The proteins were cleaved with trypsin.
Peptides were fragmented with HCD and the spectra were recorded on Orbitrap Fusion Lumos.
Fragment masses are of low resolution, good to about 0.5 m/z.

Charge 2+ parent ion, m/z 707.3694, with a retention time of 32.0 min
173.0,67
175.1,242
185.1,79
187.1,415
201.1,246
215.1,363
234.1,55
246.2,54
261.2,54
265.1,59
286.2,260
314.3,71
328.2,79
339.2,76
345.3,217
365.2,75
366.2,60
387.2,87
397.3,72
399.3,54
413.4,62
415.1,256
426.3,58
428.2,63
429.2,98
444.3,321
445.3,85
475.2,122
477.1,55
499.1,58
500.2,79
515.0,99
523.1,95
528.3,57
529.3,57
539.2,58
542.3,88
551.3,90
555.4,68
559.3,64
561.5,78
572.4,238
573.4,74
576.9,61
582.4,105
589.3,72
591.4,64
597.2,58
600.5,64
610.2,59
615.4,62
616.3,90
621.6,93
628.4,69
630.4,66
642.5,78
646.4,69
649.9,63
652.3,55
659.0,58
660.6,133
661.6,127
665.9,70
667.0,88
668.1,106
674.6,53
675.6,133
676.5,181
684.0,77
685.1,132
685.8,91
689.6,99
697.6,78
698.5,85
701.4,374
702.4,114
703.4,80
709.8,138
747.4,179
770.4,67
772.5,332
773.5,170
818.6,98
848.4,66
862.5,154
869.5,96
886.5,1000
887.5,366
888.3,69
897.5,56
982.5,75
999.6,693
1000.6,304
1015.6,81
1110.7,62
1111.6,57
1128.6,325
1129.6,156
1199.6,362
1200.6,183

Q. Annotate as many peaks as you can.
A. 175.1 (y1); 345.3 (y3); 444.3 (y4); 572.4 (y5); 701.4 (y6); 772.5 (y7); 886.5 (y8); 999.6 (y9); 1128.6 (y10); 1199.6 (y11); 600.5 (y11(2+)); 649.9 (y12(2+)); 215.1 (b2); 286.2 (b3); 415.1 (b4); 528.3 (b5); 642.5 (b6); 328.2 (y3-17); 426.3 (y4-18); 555.4 (y5-17); 869.5 (y8-17); 982.5 (y9-17); 1110.7 (y10-18); 397.3 (b4-18); 187.1 (a2); 387.2 (a4); 698.5 (precursor-18(2+)); 445.3 (y4 iso1); 573.4 (y5 iso1); 702.4 (y6 iso1); 773.5 (y7 iso1); 887.5 (y8 iso1); 1000.6 (y9 iso1); 1129.6 (y10 iso1); 1200.6 (y11 iso1)

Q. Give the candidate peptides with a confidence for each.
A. DVAELNAEQVGIR
Chance of being right: 99%

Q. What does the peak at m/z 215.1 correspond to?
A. The annotation at m/z 215.1 is b2, which stands for the first 2 residues (DV), charge 1+.

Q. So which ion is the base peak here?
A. The peak at m/z 886.5 belongs to y8, i.e. the last 8 residues (NAEQVGIR), charge 1+.

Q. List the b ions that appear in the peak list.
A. b2, b3, b4, b5 and b6.

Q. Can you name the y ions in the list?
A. y1, y3, y4, y5, y6, y7, y8, y9, y10, y11 and y12.